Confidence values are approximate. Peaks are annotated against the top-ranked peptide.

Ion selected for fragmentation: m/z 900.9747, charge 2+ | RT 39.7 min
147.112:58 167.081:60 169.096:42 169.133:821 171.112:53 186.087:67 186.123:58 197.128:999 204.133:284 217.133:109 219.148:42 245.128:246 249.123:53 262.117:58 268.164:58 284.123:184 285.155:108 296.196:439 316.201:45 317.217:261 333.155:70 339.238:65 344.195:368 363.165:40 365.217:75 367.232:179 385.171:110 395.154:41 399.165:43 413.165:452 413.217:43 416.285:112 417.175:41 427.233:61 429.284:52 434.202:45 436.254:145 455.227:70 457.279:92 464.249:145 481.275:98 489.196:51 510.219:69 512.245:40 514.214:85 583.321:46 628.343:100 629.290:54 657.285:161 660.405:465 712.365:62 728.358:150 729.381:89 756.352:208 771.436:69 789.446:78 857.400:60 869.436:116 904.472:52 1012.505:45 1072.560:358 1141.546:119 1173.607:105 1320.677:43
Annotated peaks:
* 147.112 = y1
* 204.133 = y2
* 317.217 = y3
* 416.285 = y4
* 660.405 = y6
* 789.446 = y7
* 904.472 = y8
* 1072.560 = y10
* 1173.607 = y11
* 1320.677 = y12
* 197.128 = b2
* 296.196 = b3
* 367.232 = b4
* 481.275 = b5
* 628.343 = b6
* 1012.505 = b10
* 1141.546 = b11
* 186.123 = y2-H2O
* 771.436 = y7-H2O
* 464.249 = b5-NH3
* 712.365 = b7-NH3
* 169.133 = a2
* 339.238 = a4
* 169.096 = PA internal
* 171.112 = VA internal
* 186.087 = AN internal
* 217.133 = PF-CO internal
* 245.128 = PF internal
* 249.123 = FT internal
* 262.117 = NF internal
* 284.123 = PAD internal
* 285.155 = VAN internal
* 333.155 = ANF internal
* 344.195 = PFV internal
* 363.165 = NFT internal
* 385.171 = TPAD internal
* 413.165 = PADE internal
* 434.202 = ANFT internal
* 457.279 = PFVI internal
* 489.196 = DEPF internal
* 510.219 = PADEP internal
* 657.285 = PADEPF internal
Proposed sequence: PVVANFTPADEPFVIGK
Confidence in the match: very strong
Alternative assignments: n/a
Modified residues: none; Mass error: -6.1 ppm; Bond coverage: 13 of 16; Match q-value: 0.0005; Protein match: Transketolase, central region (Fjoh_0049, A5FNX8); Taxon: Flavobacterium johnsoniae; Residues whose order the peaks leave open: P1-V2, P8-A9, P12-F13

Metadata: Biological source: Flavobacterium johnsoniae UW101. Experimental condition: strain: UW101; material: soluble fraction; extract: SDS-PAGE gel bands, trypsin digest. enzyme=trypsin. Run on Orbitrap Fusion Lumos.